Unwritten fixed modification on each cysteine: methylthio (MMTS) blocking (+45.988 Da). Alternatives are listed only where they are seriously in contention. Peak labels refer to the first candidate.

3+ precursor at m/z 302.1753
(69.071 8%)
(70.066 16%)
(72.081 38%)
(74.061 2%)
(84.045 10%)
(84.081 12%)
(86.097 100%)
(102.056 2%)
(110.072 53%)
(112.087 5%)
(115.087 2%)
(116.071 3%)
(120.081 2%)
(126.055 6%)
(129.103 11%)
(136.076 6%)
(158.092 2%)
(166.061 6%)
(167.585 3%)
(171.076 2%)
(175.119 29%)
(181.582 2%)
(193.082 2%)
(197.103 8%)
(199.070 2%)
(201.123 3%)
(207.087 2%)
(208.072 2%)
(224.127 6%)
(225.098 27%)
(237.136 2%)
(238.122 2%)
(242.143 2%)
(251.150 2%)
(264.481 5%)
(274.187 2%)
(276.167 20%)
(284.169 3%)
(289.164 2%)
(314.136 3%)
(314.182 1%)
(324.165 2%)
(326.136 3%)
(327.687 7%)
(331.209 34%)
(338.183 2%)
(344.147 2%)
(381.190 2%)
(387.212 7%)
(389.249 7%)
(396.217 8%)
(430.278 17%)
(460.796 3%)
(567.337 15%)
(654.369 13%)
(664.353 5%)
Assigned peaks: 86.097 [Imm-L/I], 110.072 [Imm-H], 72.081 [Imm-V], 331.209 [y3], 175.119 [y1], 225.098 [int. HS], 430.278 [y4], 567.337 [y5], 654.369 [y6], 197.103 [int. HS-CO], 396.217 [y7^2+], 327.687 [y6^2+], 387.212 [y7-H2O^2+], 264.481 [y7^3+], 112.087 [Imm-R-NH3], 284.169 [y5^2+], 158.092 [y1-NH3], 251.150 [b2], 324.165 [int. SHV], 338.183 [b3], 207.087 [int. HS-H2O], 274.187 [y2], 238.122 [b4^2+], 237.136 [int. HV], 381.190 [int. SHVG], 314.182 [y3-NH3]
Candidates:
#1 IHSHVGVR | 0.99
Mods: none
Theoretical neutral mass: 903.5039 Da
Mass error: +0.2 ppm
Matched intensity: 72%
Bond coverage: 7 of 7
From protein: GPI-anchor transamidase (GPI8, P49018)
Taxon: Saccharomyces cerevisiae
Order taken from the database: none

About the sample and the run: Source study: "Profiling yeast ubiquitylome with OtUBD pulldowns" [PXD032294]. Organism(s): Saccharomyces cerevisiae. Recorded for this sample: material: whole cell lysate, affinity pulldown eluate; medium: YPD; time: mid-exponential phase. The proteins had been digested by trypsin. Instrument for these spectra: Q Exactive.